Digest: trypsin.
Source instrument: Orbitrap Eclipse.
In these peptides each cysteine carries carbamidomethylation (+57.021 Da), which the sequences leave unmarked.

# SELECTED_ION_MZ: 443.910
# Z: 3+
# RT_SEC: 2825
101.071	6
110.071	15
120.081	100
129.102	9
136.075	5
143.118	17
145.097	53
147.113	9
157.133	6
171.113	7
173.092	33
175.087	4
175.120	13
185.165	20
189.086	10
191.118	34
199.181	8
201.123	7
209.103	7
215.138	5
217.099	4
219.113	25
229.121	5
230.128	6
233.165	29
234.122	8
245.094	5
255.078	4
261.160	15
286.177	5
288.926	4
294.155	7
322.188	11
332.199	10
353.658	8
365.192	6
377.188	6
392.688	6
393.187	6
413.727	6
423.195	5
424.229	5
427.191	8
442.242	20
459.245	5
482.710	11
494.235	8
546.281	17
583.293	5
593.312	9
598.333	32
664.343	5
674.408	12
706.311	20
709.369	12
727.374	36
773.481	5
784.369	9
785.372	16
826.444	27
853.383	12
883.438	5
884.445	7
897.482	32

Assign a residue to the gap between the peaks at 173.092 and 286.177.
The spacing of 113.085 matches leucine or isoleucine (L/I), whose residue mass is 113.084.

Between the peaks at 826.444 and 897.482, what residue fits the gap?
A difference of 71.038 is observed; it matches alanine (A), residue mass 71.037.

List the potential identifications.
TALFAVEGVHASK
Probability: 99%

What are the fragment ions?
{"y1": 147.113, "y4": 442.242, "y6": 598.333, "y7": 727.374, "y8": 826.444, "y8++": 413.727, "y9": 897.482, "b2": 173.092, "b3": 286.177, "y1-H2O": 129.102, "y4-H2O": 424.229, "y7-H2O": 709.369, "a2": 145.097, "internal AV-CO": 143.118, "internal AV": 171.113, "internal VE-CO": 201.123, "internal HA": 209.103, "internal VE": 229.121, "internal LF-CO": 233.165, "internal LF": 261.160, "internal GVH": 294.155, "internal GVHA": 365.192, "Imm-H": 110.071, "Imm-F": 120.081}
Probably mixed in: AFLIVGGSGHVDR, 3+, precursor 443.24. Ions: y1 175.120, b2 219.113, b3 332.199, y5 583.293, y8 784.369, y9 883.438